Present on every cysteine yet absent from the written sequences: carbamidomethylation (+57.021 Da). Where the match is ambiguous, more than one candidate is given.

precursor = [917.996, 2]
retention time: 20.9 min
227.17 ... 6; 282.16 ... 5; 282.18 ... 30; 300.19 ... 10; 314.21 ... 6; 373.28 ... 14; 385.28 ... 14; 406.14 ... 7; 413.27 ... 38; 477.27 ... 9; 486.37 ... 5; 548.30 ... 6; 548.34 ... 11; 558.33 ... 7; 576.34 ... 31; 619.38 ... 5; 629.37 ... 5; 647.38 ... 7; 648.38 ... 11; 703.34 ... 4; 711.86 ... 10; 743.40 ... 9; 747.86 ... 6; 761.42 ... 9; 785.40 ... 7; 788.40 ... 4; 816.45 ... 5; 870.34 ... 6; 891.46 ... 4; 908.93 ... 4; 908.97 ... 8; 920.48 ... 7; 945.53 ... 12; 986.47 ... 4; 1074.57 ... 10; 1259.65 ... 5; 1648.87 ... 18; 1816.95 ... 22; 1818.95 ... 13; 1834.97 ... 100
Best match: VSLLYANETENDILLK
Confidence in the match: near certain, 99%
Other contenders: none
Mods: none
Calculated monoisotopic mass: 1833.9724 Da
Cleavages seen: 9 of 15
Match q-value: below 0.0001
Measured neutral mass: 1833.977 Da
Peak annotations: 373.28 (y3), 486.37 (y4), 945.53 (y8), 1074.57 (y9), 1259.65 (y11), 711.86 (y12²⁺), 1648.87 (y14), 300.19 (b3), 413.27 (b4), 576.34 (b5), 647.38 (b6), 761.42 (b7), 703.34 (y12-NH3²⁺), 816.45 (y14-NH3²⁺), 282.18 (b3-H2O), 558.33 (b5-H2O), 629.37 (b6-H2O), 743.40 (b7-H2O), 385.28 (a4), 548.34 (a5), 619.38 (a6), 908.97 (prec-H2O²⁺), 1834.97 (prec), 227.17 (int(LL)), 477.27 (int(SLLY))

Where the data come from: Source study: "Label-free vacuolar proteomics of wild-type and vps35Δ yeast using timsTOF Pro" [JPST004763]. Source species: Saccharomyces cerevisiae. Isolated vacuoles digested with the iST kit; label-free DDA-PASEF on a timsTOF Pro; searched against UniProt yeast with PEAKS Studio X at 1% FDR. The sample: strain: BY4741; material: isolated vacuoles; genotype: wild type; time: stationary phase. Enzyme: trypsin. The instrument was timsTOF Pro.